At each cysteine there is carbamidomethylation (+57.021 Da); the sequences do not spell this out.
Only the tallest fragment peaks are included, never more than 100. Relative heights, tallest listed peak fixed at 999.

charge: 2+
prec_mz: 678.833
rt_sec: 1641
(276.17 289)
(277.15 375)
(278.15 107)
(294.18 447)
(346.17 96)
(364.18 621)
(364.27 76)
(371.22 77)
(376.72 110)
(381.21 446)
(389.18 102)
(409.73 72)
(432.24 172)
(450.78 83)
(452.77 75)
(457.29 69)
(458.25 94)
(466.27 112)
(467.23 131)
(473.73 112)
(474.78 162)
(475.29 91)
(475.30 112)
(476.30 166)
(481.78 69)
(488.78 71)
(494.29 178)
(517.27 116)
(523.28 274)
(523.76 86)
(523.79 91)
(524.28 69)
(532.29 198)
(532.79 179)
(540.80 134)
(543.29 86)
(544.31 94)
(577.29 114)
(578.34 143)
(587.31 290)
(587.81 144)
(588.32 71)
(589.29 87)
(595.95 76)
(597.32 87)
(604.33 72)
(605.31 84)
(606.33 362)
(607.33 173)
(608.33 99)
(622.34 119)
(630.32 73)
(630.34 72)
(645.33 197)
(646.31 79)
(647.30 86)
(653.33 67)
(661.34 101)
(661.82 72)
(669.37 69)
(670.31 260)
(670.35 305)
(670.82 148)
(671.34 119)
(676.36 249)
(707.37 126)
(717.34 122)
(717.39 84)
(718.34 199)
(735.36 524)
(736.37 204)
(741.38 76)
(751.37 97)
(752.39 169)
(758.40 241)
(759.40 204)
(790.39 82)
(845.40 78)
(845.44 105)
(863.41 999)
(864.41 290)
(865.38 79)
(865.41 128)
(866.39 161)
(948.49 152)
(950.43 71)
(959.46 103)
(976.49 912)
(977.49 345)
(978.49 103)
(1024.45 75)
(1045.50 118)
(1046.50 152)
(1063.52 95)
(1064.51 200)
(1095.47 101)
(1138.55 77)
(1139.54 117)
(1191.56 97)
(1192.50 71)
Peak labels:
863.41 → b7
976.49 → b8
364.18 → y3-NH3
735.36 → b6
294.18 → y2
381.21 → y3
277.15 → y2-NH3
606.33 → b5
977.49 → b8 13C
276.17 → y2-H2O
736.37 → b6 13C
718.34 → b6-NH3
494.29 → y4
607.33 → b5 13C
476.30 → y4-H2O
1046.50 → b9-NH3
717.34 → b6-H2O
622.34 → y5
1045.50 → b9-H2O
475.30 → b4
845.44 → b7-H2O
959.46 → b8-NH3
751.37 → y6
1191.56 → b10
1063.52 → b9
458.25 → b4-NH3
589.29 → b5-NH3
605.31 → y5-NH3
1138.55 → y9
604.33 → y5-H2O
488.78 → b8^2+
1192.50 → b10 13C
457.29 → b4-H2O
Best match: AFKQMEQISQF 99%
Modified residues: none | Intensity explained: 49% | Cleavages seen: 8 of 10 | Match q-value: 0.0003 | Precursor neutral mass: 1355.651 Da | Termini: one end was not made by the enzyme

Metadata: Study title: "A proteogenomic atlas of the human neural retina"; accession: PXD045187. Taxonomy: Homo sapiens. Proteogenomic atlas of the healthy human neural retina, combining long-read RNA sequencing, whole-genome sequencing and shotgun proteomics to find novel transcript and protein isoforms. Neural retina from three donors without visual impairment was digested with several proteases to maximise coverage and searched against a custom database of predicted novel open reading frames. Experimental condition: material: neural retina; clinical group: healthy (no visual impairment). Digested with chymotrypsin. The data come from timsTOF Pro 2. Expect fragment mass errors of up to 0.5 m/z.